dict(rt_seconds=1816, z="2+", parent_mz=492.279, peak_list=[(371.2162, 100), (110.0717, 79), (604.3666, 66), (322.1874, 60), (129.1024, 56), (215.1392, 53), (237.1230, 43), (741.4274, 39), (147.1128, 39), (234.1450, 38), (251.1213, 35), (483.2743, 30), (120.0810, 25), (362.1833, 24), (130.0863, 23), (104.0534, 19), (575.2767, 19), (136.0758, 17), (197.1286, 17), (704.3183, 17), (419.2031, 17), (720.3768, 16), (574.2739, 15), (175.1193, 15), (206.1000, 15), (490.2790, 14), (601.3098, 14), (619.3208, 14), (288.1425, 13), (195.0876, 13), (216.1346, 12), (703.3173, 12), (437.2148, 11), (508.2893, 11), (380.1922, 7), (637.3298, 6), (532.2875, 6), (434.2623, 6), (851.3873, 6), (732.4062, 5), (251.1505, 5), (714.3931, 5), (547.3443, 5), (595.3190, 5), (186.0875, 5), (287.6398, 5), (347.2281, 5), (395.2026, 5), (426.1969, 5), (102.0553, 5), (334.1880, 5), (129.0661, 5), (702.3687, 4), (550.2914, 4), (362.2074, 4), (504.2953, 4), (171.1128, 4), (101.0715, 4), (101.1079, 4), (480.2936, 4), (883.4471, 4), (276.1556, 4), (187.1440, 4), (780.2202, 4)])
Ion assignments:
mz,ion
147.1128,y1
234.1450,y2
347.2281,y3
434.2623,y4
547.3443,y5
604.3666,y6
741.4274,y7
371.2162,y7++
380.1922,b3
437.2148,b4
637.3298,b6
129.1024,y1-H2O
130.0863,y1-NH3
216.1346,y2-H2O
362.2074,y7-H2O++
362.1833,b3-H2O
419.2031,b4-H2O
532.2875,b5-H2O
619.3208,b6-H2O
732.4062,b7-H2O
102.0553,a1
215.1392,a2
483.2743,prec-H2O++
171.1128,int(GL)
195.0876,int(HG)
251.1505,int(IH)
395.2026,int(HGLS)
101.1079,Imm-K
110.0717,Imm-H
Hits: {"EIHGLSLSK": "99%"}
Modified residues: none
Molecular formula: C43H74N12O14
Calculated monoisotopic mass: 982.5447 Da
Share of listed intensity explained: 60%
Precursor neutral mass: 982.543 Da
Order taken from the database: E1-I2

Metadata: Source species: Homo sapiens. Digest: trypsin. The mass spectrometer used for acquisition was Q Exactive HF.